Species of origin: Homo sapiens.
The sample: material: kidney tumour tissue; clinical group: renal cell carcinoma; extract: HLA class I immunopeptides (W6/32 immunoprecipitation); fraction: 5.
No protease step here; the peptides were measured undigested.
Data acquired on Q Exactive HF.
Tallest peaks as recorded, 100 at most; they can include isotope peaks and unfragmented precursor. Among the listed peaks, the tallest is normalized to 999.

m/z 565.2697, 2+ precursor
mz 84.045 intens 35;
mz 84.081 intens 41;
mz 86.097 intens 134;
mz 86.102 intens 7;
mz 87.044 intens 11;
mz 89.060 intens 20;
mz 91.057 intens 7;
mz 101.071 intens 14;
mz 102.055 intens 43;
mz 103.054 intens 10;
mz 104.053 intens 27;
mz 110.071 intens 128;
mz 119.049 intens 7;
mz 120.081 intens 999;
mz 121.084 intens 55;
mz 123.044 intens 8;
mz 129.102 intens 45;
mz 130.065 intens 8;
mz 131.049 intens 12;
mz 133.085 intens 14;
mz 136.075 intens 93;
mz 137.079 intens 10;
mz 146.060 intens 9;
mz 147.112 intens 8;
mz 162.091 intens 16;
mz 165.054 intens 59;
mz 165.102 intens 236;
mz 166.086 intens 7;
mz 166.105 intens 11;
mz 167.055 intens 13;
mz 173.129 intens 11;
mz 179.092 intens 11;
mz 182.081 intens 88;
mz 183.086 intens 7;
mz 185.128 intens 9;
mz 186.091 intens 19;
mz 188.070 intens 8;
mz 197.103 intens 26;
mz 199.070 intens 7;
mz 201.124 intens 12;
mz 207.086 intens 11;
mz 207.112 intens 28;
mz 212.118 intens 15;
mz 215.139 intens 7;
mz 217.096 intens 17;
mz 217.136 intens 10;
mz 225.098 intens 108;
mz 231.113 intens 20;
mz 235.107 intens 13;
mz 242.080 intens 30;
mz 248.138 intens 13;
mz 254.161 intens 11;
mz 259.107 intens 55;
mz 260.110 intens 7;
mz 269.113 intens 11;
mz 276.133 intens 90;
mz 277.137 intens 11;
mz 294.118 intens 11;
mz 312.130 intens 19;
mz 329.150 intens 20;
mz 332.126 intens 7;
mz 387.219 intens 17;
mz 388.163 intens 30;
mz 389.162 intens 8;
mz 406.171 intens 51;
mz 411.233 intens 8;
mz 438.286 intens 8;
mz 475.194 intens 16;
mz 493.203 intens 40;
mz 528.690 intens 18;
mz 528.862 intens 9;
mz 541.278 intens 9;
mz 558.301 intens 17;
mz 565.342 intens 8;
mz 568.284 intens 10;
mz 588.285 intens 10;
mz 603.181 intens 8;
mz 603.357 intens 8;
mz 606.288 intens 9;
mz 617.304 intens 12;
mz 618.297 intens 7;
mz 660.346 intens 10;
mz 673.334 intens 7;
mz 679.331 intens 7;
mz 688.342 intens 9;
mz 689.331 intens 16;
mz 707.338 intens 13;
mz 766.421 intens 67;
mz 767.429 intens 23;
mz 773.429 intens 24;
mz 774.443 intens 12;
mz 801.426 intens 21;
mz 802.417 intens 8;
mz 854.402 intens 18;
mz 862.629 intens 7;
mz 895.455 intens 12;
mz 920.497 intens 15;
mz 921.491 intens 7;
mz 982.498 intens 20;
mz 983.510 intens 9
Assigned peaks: 84.045 -> Q-17 immonium, 86.097 -> L/I immonium, 101.071 -> Q immonium, 110.071 -> H immonium, 120.081 -> F immonium, 121.084 -> F immonium isotope, 136.075 -> Y immonium, 137.079 -> Y immonium isotope, 173.129 -> internal-LS-28, 182.081 -> y_1, 183.086 -> y_1 isotope, 197.103 -> internal-SH-28, 201.124 -> internal-LS, 207.086 -> internal-SH-18, 215.139 -> internal-TL, 225.098 -> internal-SH, 248.138 -> a_2, 259.107 -> b_2-17, 260.110 -> b_2-17 isotope, 269.113 -> y_2, 276.133 -> b_2, 277.137 -> b_2 isotope, 294.118 -> internal-SHS-18, 312.130 -> internal-SHS, 388.163 -> y_3-18, 406.171 -> y_3, 475.194 -> y_4-18, 493.203 -> y_4, 606.288 -> y_5, 707.338 -> y_6, 854.402 -> y_7
Interpretation: FQFTLSHSY, confident
Mods: none
Theoretical neutral mass: 1128.5240 Da
Mass error: +0.7 ppm
Explained intensity: 63%
Bonds covered: 7 of 8
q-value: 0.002
Protein match: PIH1 domain-containing protein 2 (PIH1D2, Q8WWB5)
Protein's organism: Homo sapiens
Precursor neutral mass: 1128.525 Da
Residues whose order the peaks leave open: F1-Q2